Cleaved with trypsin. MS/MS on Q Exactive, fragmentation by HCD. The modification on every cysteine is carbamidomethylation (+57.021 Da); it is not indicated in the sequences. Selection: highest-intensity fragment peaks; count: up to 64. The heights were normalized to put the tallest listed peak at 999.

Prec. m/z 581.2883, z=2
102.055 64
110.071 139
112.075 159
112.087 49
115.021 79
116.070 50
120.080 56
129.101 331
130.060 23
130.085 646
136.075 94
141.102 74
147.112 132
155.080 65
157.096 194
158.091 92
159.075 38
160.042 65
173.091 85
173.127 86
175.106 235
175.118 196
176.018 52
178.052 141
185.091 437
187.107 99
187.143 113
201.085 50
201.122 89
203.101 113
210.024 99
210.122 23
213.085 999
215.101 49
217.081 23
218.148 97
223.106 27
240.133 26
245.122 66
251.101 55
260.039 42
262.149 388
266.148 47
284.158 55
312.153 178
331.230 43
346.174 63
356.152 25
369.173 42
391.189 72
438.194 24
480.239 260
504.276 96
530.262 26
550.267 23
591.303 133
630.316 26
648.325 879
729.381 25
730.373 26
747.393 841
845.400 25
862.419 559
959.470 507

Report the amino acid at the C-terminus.
Arginine (R).

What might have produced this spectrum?
TTPDVGSIESR
Match probability: 99%

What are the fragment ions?
internal PD 213.085, y6 648.325, y7 747.393, y8 862.419, y9 959.470, b2-H2O 185.091, y2 262.149, internal VG-CO 129.101, y9++ 480.239, a2 175.106, y1 175.118, internal VG 157.096, internal PDV 312.153, y5 591.303, b2 203.101, internal DV-CO 187.107, y4 504.276, y1-NH3 158.091, internal SI 201.122, internal SI-CO 173.127, y3 391.189, y2-NH3 245.122, imm. E 102.055, imm. R-NH3 112.087, internal DV 215.101, internal PDVG 369.173, y6-H2O 630.316, y7-NH3 730.373, y7-H2O 729.381, y8-NH3 845.400, internal ES 217.081

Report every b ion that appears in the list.
b2.

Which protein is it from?
Transcriptional accessory protein (SCO6743, Q9X7P9), residues 2 to 12.

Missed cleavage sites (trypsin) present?
It has none.

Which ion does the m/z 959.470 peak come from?
The annotation at m/z 959.470 is y9, which stands for the last 9 residues (PDVGSIESR), charge 1+.